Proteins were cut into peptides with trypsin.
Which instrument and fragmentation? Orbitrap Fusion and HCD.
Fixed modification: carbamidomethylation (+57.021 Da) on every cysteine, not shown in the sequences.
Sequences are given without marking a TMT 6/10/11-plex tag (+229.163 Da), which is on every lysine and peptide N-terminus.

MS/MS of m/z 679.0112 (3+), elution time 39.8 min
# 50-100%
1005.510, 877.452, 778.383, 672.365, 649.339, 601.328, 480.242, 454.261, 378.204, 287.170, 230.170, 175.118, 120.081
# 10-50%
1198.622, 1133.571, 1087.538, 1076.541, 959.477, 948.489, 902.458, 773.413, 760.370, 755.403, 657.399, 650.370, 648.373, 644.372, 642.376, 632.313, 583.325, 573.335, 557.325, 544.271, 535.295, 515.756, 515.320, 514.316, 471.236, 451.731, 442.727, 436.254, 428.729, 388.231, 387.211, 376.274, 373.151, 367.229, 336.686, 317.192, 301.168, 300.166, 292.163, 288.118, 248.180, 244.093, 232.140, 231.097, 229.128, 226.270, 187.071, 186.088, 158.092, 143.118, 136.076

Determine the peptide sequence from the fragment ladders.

In neutral form, the 3+ precursor at m/z 679.0112 has a mass of 2034.012 Da.

Reading the y ions from the C-terminus, with water plus a proton (19.018) as the start:
y1 175.118: +156.100 = R
y3 317.192: +142.074 = a gap consistent with A + A
y4 388.231: +71.039 = A
y5 535.295: +147.064 = F
y6 649.339: +114.044 = N
y7 778.383: +129.044 = E
y8 877.452: +99.069 = V
y9 948.489: +71.037 = A
y10 1005.510: +57.021 = G
y11 1076.541: +71.031 = A
y12 1133.571: +57.030 = G
Remainder from the last y ion to MH+: 901.45 = a stretch of undetermined residues

The b series is read from the N-terminus and starts from a proton (1.007):
b1 367.229: +366.222 = H with the terminal +229.16
b2 454.261: +87.032 = S
b3 601.328: +147.067 = F
b4 672.365: +71.037 = A
b5 773.413: +101.048 = T
b6 902.458: +129.045 = E
b7 959.477: +57.019 = G
b ion 1087.538: +128.061 = a gap that fits Q, or A + G (order open)

These steps get as far as HSFATEGAGAVENFA<gap 142.074>R, leaving the gaps open.

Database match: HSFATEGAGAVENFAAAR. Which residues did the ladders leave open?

142.074: AA, 142.074 by calculation
Whole peptide: calculated 2034.012 Da, measured 2034.012.

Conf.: 0.99
Peak assignments: 175.118 (y1); 317.192 (y3); 388.231 (y4); 535.295 (y5); 649.339 (y6); 778.383 (y7); 877.452 (y8); 948.489 (y9); 1005.510 (y10); 1076.541 (y11); 1133.571 (y12); 367.229 (b1); 454.261 (b2); 601.328 (b3); 301.168 (b3++); 672.365 (b4); 336.686 (b4++); 773.413 (b5); 387.211 (b5++); 902.458 (b6); 451.731 (b6++); 959.477 (b7); 480.242 (b7++); 515.756 (b8++); 1087.538 (b9); 544.271 (b9++); 158.092 (y1-NH3); 229.128 (y2-NH3); 300.166 (y3-NH3); 632.313 (y6-NH3); 760.370 (y7-H2O); 436.254 (b2-H2O); 292.163 (b3-H2O++); 755.403 (b5-H2O); 378.204 (b5-H2O++); 442.727 (b6-H2O++); 471.236 (b7-H2O++); 573.335 (a3); 644.372 (a4); 186.088 (int. GAG); 187.071 (int. EG); 231.097 (int. TE); 244.093 (int. EN); 288.118 (int. TEG); 120.081 (F immonium); 230.170 (intact tag)